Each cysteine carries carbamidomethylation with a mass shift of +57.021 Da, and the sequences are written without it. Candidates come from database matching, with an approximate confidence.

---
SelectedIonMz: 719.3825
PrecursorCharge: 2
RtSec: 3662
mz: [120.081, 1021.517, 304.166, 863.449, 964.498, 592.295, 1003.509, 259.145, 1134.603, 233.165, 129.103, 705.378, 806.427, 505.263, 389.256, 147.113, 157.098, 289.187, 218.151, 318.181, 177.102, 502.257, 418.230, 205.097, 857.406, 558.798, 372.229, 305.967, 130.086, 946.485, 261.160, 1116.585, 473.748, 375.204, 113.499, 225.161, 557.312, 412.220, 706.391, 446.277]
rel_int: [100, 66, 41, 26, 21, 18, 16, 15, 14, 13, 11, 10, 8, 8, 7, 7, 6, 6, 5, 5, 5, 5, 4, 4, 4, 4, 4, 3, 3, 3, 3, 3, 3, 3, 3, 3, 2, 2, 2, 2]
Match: VGFLGTGTISSEAAK (confidence 0.99)
PTMs: none; Monoisotopic mass: 1436.7511 Da; Precursor mass error: -0.5 ppm; Share of listed intensity explained: 91%; Bonds covered: 13 of 14; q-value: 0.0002; From protein: D-isomer specific 2-hydroxyacid dehydrogenase (CD630_33100, Q180F5); Neutral mass: 1436.750 Da
Peak labels: y1 147.113, y2 218.151, y3 289.187, y4 418.230, y5 505.263, y6 592.295, y7 705.378, y8 806.427, y9 863.449, y10 964.498, y11 1021.517, y12 1134.603, b2 157.098, b3 304.166, y1-NH3 130.086, y10-H2O 946.485, y10-H2O(2+) 473.748, y11-H2O 1003.509, y11-H2O(2+) 502.257, y12-H2O 1116.585, y12-H2O(2+) 558.798, b6-H2O 557.312, a2 129.103, int. GF-CO 177.102, int. GF 205.097, int. FL-CO 233.165, int. FL 261.160, int. GFL 318.181, int. GFLG 375.204, F immonium 120.081

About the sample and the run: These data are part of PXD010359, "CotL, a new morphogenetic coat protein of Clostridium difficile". Origin (species): Clostridioides difficile 630. Experimental condition: strain: 630; material: spores; extract: total spore proteins, urea 8 M. Proteins were subjected to digestion with trypsin. MS instrument: Q Exactive HF | fragmentation: HCD.